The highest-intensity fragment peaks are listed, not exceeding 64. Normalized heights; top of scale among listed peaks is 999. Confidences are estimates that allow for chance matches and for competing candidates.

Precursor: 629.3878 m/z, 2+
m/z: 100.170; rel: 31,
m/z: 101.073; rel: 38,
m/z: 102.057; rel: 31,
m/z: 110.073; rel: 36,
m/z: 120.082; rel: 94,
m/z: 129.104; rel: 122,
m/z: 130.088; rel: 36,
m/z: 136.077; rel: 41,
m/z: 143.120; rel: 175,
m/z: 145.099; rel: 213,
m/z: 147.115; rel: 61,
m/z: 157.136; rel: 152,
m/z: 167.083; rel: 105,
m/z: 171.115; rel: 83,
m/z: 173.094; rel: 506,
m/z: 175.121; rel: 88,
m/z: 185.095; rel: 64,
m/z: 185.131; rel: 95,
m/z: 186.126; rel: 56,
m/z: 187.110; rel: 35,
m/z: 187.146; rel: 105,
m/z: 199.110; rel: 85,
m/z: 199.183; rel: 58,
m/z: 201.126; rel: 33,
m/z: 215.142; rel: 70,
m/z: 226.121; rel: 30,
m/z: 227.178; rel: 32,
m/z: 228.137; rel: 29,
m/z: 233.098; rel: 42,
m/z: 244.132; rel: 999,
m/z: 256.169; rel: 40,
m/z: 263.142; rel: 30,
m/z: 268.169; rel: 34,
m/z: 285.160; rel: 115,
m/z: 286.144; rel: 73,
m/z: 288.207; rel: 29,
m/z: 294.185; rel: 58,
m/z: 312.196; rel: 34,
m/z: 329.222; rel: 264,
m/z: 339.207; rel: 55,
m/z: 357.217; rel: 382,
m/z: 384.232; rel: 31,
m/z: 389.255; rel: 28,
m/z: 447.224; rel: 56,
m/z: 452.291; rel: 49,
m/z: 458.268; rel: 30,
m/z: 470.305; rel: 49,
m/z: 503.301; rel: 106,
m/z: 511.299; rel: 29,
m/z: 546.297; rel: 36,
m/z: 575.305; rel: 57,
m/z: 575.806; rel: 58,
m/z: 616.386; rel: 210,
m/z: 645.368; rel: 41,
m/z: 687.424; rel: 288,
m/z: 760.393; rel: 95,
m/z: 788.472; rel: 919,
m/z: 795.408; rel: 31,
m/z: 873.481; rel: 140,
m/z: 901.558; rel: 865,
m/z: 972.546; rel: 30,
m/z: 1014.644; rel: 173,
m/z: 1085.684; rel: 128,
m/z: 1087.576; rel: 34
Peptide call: TAAIITAINTIR
Confidence: 99%
Alternatives: nothing close
Mods: none
Chemical formula: C55H100N16O17
Error: +12.6 ppm
Intensity explained: 73%
Bonds covered: 10 of 11
Protein: GTP-binding protein (C122C_1043, A0A9Q3XT11)
Taxon: Leuconostoc gasicomitatum
What each peak is:
- a2, 145.099
- AI-CO internal, 157.136
- b2, 173.094
- y1, 175.121
- AI internal, 185.131
- IT-CO internal, 187.146
- II-CO internal, 199.183
- IT internal, 215.142
- b3-H2O, 226.121
- II internal, 227.178
- IN internal, 228.137
- b3, 244.132
- AAI internal, 256.169
- y2, 288.207
- a4, 329.222
- b4-H2O, 339.207
- b4, 357.217
- y3, 389.255
- b5-H2O, 452.291
- b5, 470.305
- y4, 503.301
- y5, 616.386
- y6, 687.424
- y7, 788.472
- y8, 901.558
- y9, 1014.644
- y10, 1085.684
Another precursor seems to contribute: GINVLDVVNADK (2+, m/z 628.85): y1 147.115, b2 171.115, b3 285.160, b4 384.232, y4 447.224, y5 546.297, y6 645.368, y7 760.393, y8 873.481, y9 972.546

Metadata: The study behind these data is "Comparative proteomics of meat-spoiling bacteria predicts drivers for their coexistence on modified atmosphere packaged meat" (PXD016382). Proteolytic enzyme: trypsin. Instrument: Q Exactive HF-X, HCD.